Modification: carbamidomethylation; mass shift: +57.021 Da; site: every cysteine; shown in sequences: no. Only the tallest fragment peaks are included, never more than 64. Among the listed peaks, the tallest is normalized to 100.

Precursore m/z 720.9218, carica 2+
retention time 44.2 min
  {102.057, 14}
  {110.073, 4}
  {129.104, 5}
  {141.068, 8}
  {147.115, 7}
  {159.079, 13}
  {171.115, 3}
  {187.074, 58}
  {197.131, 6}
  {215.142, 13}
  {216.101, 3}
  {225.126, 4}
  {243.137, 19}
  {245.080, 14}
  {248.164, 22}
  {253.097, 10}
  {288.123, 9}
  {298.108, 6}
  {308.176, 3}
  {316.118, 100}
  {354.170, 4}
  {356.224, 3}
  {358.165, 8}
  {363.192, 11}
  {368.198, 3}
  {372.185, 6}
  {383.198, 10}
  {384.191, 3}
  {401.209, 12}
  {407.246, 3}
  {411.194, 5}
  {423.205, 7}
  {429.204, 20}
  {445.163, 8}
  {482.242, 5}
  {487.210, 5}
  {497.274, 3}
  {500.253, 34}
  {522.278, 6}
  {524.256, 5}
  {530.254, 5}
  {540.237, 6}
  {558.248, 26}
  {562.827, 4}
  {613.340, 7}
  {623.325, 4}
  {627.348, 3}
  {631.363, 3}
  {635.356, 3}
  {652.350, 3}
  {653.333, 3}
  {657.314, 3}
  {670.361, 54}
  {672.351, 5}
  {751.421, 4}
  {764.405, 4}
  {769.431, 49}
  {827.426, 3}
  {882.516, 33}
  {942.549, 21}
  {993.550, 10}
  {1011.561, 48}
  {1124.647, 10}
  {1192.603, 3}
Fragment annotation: 171.115 -> b2+, 613.340 -> y5-H2O+, 627.348 -> y11-NH3++, 631.363 -> y5+, 942.549 -> y8+
Top candidate: IGISQPTLSQQIR [good]
Calculated mass: 1439.8096 Da
Precursor mass error: +13.5 ppm
Matched intensity: 5%
Bond coverage: 3 of 12
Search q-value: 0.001
Order not fixed by the main ion series: I1-G2, I3-Q5, P6-L8, S9-R13

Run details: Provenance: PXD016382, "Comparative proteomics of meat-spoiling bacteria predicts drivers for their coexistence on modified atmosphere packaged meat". Sample conditions: material: bacterial cells; medium: meat simulation medium; time: exponential growth phase. Enzymatic digestion was performed using trypsin. Recorded with HCD fragmentation (instrument: Q Exactive HF-X).